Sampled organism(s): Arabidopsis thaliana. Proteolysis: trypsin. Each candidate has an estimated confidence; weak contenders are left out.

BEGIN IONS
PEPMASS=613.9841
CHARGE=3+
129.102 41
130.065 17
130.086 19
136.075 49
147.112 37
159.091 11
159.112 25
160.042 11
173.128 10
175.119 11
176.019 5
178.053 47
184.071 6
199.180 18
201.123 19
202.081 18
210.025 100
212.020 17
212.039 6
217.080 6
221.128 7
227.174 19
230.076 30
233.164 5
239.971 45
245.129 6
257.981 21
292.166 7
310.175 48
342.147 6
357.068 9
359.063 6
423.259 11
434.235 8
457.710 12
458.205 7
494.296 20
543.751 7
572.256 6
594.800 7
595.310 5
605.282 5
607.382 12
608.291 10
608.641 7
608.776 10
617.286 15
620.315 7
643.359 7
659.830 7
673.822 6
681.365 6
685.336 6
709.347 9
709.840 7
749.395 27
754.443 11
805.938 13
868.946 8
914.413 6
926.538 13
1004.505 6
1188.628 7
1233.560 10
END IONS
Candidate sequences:
* NDIHRYDATFIAIYK, 0.99
Modifications: none | Elemental formula: C85H126N22O24 | Theoretical neutral mass: 1838.9315 Da | Precursor error: -0.6 ppm | Backbone bonds with an ion: 9 of 14 | Observed mass: 1838.930 Da
Peak annotations:
  136.075 imm. Y
  310.175 y2
  129.102 y1-H2O
  147.112 y1
  230.076 b2
  749.395 y12++
  494.296 y4
  130.086 y1-NH3
  202.081 a2
  617.286 b10++
  805.938 y13++
  926.538 y8
  607.382 y5
  457.710 b7++
  423.259 y3
  754.443 y6
  1233.560 b10
  608.776 b10-NH3++
  709.347 b12++
  543.751 b9++
  292.166 y2-H2O
  572.256 internal HRYD
  914.413 b7
  673.822 b11++